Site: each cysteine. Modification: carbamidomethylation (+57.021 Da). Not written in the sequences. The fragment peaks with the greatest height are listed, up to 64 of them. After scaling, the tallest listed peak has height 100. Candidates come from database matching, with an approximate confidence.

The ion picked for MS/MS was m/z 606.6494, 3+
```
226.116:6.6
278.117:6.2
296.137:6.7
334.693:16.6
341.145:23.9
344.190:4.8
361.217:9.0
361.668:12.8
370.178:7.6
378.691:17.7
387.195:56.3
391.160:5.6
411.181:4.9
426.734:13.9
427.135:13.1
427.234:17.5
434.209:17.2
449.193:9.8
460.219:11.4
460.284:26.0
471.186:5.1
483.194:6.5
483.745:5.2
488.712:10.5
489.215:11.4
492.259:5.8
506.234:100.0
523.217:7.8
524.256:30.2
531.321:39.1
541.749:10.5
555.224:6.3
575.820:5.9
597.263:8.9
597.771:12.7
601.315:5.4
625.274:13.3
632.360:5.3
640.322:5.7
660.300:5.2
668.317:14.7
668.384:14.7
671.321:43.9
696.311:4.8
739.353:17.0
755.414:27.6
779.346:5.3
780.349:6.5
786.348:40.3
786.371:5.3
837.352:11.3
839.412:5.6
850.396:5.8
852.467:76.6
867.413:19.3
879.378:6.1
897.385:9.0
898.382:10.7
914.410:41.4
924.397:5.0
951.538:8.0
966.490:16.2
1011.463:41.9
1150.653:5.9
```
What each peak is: 361.22 (y3 +VSR), 460.28 (y4 +V), 531.32 (y5 +A), 668.38 (y6 +H), 334.69 (y6(2+)), 755.41 (y7 +S), 852.47 (y8 +P), 426.73 (y8(2+)), 951.54 (y9 +V), 1150.65 (y11 +AQ), 575.82 (y11(2+)), 632.36 (y12(2+) +L), 555.22 (b4), 278.12 (b4(2+)), 668.32 (b5 +L), 739.35 (b6 +A), 370.18 (b6(2+)), 867.41 (b7 +Q), 434.21 (b7(2+)), 966.49 (b8 +V), 483.75 (b8(2+)), 344.19 (y3-NH3), 361.67 (b6-NH3(2+)), 850.40 (b7-NH3), 671.32 (b12-NH3(2+)), 640.32 (a5), 839.41 (a7), 296.14 (int(SHA)), 411.18 (int(CHL)), 427.14 (int(ECH))
Best candidate: KECHLAQVPSHAVVSR (99%)
PTMs: only the fixed ones; Explained intensity: 45%; Bonds covered: 10 of 15; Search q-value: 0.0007; From protein: Lactotransferrin (Ltf, P08071); Organism: Mus musculus; Termini: one end was not made by the enzyme; Stretches of unproven order: K1-H4, V14-R16

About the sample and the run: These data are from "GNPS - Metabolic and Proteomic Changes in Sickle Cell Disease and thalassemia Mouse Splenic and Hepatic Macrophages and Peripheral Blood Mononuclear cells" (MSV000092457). Organism(s): Mus musculus. Experimental condition: material: spleen macrophages; health: beta-thalassemia; genotype: Hbbth3/+ (heterozygous beta1/beta2 globin deletion). The proteins were cleaved with trypsin. Instrument = timsTOF Pro 2.